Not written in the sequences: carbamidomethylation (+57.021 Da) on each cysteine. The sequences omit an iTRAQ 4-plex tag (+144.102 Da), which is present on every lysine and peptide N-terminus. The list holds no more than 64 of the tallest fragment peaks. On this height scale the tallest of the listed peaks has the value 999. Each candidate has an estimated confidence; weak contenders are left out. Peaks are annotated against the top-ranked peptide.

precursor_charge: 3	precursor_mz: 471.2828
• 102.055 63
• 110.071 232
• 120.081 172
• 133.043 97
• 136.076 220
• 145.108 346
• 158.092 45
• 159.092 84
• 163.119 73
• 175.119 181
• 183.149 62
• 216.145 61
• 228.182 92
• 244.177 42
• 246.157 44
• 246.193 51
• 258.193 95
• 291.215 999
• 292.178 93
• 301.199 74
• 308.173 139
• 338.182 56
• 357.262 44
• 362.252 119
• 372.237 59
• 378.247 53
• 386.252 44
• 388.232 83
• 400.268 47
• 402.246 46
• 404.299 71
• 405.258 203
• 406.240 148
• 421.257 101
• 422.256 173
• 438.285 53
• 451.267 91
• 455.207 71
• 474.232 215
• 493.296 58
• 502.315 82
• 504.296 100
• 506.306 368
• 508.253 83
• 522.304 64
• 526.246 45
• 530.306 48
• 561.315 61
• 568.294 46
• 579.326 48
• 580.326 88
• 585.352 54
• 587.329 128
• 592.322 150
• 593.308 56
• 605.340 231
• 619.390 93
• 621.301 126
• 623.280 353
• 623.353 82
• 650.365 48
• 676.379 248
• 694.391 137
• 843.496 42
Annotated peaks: {"291.215": "y1 +K", "405.258": "y2 +N", "506.306": "y3 +T", "619.390": "y4 +I", "308.173": "b1 +Y", "421.257": "b2 +L", "522.304": "b3 +T", "623.353": "b4 +T", "694.391": "b5 +A", "388.232": "y2-NH3", "504.296": "b3-H2O", "605.340": "b4-H2O", "676.379": "b5-H2O", "136.076": "Y immonium", "145.108": "tag ion"}
Leading candidate: YLTTAVITNK
Confidence in the match: 0.99
PTMs: only the fixed ones | Chemical formula: C59[13C]6H110N14[15N]2O18 | Precursor error: -4.3 ppm | Explained intensity: 44% | Cleavages seen: 9 of 9 | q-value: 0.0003 | Protein match: Eukaryotic translation initiation factor 3 subunit E (Eif3e, P60229) | Position in protein: 256-265 | Protein's organism: Mus musculus | Order not shown by the fragments: none

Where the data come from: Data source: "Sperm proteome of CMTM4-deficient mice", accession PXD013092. Organism: Mus musculus. Sample details: material: sperm; itraq mix: Cmtm4 knockout and wild type. Protease for the digest: trypsin. Which instrument? Q Exactive.